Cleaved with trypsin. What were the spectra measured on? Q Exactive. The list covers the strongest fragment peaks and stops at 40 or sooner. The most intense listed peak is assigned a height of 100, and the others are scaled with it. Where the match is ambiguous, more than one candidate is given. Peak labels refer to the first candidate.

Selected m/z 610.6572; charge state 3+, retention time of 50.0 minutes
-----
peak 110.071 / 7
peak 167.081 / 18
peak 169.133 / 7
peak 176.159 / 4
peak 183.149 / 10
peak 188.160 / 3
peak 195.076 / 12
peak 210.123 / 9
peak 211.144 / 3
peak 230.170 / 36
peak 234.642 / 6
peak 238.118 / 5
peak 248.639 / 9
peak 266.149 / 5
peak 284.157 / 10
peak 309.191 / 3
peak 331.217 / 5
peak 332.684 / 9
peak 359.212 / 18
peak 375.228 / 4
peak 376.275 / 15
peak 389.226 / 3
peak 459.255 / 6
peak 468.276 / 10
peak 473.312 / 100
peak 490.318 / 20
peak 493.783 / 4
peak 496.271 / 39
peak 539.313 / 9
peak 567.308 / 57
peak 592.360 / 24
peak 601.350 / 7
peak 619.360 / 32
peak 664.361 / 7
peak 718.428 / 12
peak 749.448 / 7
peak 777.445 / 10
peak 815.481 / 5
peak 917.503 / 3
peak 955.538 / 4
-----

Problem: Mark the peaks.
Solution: imm(H) at 110.07, int(PL-28) at 183.15, int(PL) at 211.14, whole tag at 230.17, b2^2 at 248.64, b3^2 at 284.16, a1 at 331.22, b4^2 at 332.68, b1 at 359.21, y1 at 376.28, b5^2 at 389.23, b7-98^2 at 459.26, a2 at 468.28, y2 at 490.32, b2 at 496.27, a3 at 539.31, b3 at 567.31, y3-18 at 601.35, y3 at 619.36, b4 at 664.36, y4 at 718.43, a5 at 749.45, b5 at 777.45, y5 at 815.48, b7-98 at 917.50, y7-98 at 955.54

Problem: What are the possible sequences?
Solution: [TMT6plex]-EHAPLAS[Phospho]PVENK[TMT6plex] (0.99)

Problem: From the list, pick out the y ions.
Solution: y1, y2, y3, y4 and y5.

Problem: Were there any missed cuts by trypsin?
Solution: Missed cleavages: none.